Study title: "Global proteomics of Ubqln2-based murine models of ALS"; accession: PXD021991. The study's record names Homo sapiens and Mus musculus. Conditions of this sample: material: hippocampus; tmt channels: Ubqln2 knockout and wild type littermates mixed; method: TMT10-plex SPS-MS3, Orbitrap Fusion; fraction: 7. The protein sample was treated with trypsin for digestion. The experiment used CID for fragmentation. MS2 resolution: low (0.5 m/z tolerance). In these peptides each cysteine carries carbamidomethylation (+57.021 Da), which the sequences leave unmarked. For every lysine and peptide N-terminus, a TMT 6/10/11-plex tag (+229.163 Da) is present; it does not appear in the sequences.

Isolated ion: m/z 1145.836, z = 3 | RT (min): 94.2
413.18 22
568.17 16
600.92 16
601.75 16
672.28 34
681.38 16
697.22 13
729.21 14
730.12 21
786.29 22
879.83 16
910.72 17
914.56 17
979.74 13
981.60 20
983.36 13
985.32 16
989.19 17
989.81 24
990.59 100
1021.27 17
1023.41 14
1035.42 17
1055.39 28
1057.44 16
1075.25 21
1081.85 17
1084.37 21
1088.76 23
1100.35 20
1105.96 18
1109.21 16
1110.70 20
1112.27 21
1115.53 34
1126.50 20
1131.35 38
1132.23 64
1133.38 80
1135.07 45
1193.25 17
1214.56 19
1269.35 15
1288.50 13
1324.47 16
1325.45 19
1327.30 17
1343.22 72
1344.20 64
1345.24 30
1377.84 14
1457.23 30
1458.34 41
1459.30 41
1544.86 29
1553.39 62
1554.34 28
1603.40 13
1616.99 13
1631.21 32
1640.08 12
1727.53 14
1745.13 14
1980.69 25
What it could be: no reliable match